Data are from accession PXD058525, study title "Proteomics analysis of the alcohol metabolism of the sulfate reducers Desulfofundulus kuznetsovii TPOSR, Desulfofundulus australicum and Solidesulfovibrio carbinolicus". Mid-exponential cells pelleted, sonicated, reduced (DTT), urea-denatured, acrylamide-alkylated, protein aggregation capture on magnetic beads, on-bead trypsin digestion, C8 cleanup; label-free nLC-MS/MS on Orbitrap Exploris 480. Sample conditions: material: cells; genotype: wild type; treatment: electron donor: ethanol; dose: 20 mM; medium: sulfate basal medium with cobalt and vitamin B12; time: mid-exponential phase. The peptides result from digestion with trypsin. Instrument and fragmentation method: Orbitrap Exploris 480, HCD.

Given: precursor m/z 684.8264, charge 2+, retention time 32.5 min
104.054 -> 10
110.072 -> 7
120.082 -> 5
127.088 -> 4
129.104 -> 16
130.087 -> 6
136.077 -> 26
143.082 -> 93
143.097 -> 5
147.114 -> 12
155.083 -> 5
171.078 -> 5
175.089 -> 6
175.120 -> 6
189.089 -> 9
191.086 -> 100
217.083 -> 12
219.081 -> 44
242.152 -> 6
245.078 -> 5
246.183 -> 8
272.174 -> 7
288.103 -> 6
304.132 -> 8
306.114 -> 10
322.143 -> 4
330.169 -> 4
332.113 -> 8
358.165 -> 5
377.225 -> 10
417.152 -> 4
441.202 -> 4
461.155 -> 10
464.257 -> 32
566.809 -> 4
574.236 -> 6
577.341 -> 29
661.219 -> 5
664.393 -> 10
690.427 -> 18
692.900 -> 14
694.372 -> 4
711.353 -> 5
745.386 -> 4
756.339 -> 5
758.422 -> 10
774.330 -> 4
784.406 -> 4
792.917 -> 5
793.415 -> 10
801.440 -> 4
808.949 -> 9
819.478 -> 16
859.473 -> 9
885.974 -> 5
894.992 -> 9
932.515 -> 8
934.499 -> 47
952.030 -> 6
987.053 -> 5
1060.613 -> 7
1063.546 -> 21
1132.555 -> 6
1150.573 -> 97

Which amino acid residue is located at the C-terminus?
Residue: lysine (K).

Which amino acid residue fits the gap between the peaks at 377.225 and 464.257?
Subtraction gives 87.032, which matches the residue mass of serine (S) (87.032).

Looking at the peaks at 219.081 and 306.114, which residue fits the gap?
With a residue mass of 87.032, serine (S) matches the gap of 87.033.

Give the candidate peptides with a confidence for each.
SMSEDEILSMVK
Probability correct: 99%

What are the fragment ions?
y1 at 147.114 | y2 at 246.183 | y3 at 377.225 | y4 at 464.257 | y5 at 577.341 | y6 at 690.427 | y7 at 819.478 | y8 at 934.499 | y9 at 1063.546 | y10 at 1150.573 | b2 at 219.081 | b3 at 306.114 | y1-H2O at 129.104 | y1-NH3 at 130.087 | y10-H2O at 1132.555 | b3-H2O at 288.103 | b4-H2O at 417.152 | b6-H2O at 661.219 | a2 at 191.086 | internal-SE-CO at 189.089 | internal-SE at 217.083 | internal-ED at 245.078 | internal-SED at 332.113 | internal-DEI at 358.165 | internal-SEDE at 461.155 | imm(M) at 104.054

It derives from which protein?
Transcriptional regulator (C3Y92_02295, A0A4P6HGE6, Solidesulfovibrio carbinolicus), residues 22 to 33.